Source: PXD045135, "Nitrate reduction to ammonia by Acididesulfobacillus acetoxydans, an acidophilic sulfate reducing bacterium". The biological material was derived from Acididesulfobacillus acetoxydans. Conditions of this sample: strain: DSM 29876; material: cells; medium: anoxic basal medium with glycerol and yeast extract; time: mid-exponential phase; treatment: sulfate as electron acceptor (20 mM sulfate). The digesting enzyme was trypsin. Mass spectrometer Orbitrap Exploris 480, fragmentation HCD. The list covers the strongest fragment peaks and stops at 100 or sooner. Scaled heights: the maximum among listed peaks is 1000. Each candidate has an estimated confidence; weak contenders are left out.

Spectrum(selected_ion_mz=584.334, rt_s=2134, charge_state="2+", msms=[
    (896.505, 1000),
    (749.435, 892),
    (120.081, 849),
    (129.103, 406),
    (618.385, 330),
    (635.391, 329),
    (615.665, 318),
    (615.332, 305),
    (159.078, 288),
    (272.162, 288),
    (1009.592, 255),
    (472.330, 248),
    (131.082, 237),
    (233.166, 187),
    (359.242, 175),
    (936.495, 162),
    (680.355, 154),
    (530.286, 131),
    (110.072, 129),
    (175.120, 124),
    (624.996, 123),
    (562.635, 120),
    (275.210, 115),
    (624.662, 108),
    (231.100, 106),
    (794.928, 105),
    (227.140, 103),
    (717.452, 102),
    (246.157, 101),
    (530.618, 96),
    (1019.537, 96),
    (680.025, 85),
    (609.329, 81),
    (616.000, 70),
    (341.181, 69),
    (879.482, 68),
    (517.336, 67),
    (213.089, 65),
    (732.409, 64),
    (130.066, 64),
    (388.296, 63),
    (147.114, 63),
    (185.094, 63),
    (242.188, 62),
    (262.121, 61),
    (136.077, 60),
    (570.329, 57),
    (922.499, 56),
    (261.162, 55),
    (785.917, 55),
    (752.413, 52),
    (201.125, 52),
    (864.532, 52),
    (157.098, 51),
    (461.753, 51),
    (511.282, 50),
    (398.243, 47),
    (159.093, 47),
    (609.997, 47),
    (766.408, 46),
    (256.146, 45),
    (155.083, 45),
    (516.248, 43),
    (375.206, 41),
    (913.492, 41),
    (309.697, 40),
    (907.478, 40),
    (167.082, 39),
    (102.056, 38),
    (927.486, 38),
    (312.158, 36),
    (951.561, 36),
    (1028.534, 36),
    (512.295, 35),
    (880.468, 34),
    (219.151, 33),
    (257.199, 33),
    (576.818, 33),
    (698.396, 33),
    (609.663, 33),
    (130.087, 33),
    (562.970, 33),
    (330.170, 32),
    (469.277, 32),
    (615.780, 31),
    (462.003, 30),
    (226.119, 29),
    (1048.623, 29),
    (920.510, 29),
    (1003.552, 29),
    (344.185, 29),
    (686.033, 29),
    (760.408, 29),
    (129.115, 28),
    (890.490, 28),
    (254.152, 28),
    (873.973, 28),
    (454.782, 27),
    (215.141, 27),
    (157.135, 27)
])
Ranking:
1. SALFNYLLAR - 0.99
Mods: none
Molecular formula: C55H86N14O14
Calculated monoisotopic mass: 1166.6448 Da
Intensity explained: 49%
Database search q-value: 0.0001
Protein: Glutamate--tRNA ligase (gltX, A0A8S0W6P9)
Location: 22-31
Observed mass: 1166.653 Da
Peak assignments:
mz,ion
120.08,F immonium
129.12,R immonium
131.08,a_2
136.08,Y immonium
159.08,b_2
175.12,y_1
233.17,int(LF-CO)
246.16,y_2
254.15,b_3-H2O
261.16,int(LF)
262.12,int(FN)
272.16,b_3
359.24,y_3
375.21,int(LFN)
472.33,y_4
516.25,b_5-NH3
635.39,y_5
732.41,y_6-NH3
749.44,y_6
879.48,y_7-NH3
896.51,y_7
1009.59,y_8